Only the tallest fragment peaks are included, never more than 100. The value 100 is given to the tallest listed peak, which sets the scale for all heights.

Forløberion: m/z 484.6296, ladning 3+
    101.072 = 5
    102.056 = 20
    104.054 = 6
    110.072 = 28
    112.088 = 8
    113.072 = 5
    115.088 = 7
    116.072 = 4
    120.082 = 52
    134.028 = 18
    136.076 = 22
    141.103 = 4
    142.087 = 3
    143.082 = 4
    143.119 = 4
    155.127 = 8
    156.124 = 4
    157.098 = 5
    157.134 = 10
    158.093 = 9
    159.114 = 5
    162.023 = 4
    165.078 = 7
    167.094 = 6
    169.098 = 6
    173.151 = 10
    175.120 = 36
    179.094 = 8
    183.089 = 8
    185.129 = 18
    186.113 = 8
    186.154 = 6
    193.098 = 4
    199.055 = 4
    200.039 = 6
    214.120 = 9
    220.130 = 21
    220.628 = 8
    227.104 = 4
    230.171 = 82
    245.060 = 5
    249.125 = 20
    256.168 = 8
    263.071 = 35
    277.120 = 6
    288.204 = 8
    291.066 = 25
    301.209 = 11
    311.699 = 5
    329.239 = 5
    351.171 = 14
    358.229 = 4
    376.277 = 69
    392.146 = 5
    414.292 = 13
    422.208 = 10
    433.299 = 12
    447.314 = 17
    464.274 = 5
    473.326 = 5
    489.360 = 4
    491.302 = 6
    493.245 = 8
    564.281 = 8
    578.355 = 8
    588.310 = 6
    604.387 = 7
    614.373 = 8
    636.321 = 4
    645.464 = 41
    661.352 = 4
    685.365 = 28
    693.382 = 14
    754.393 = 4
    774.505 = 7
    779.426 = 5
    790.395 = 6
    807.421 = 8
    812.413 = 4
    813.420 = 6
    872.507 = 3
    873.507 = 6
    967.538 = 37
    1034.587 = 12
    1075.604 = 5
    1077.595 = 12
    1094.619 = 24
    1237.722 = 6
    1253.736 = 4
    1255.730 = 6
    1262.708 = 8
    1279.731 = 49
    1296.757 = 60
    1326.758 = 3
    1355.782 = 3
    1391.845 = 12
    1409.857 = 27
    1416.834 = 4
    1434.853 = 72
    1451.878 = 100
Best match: [TMT6plex]-YREELRK[TMT6plex]
Assignment confidence: probable, 85%
Lower-ranked matches: -
Mods: a TMT 6/10/11-plex tag on the N-terminus and a TMT 6/10/11-plex tag on K7
Elemental formula: C59[13C]8H112N16[15N]2O17
Precursor mass error: +0.5 ppm
Intensity explained: 27%
Bond coverage: 3 of 6
Taxon: Cupriavidus necator
Measured neutral mass: 1450.867 Da
Identified fragments: {"376.277": "y1+", "645.464": "y3+", "774.505": "y4+", "807.421": "b4+", "661.352": "b3-NH3+", "790.395": "b4-NH3+", "779.426": "a4+", "1451.878": "precursor+", "102.056": "E immonium", "112.088": "R-NH3 immonium", "136.076": "Y immonium", "230.171": "whole tag"}

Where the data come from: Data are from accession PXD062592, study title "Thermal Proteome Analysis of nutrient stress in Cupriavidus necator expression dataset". The biological material was derived from Cupriavidus necator H16. The peptides result from digestion with trypsin. Analysis was carried out on Q Exactive. Charge deconvolution was applied to those fragments whose charge was readable.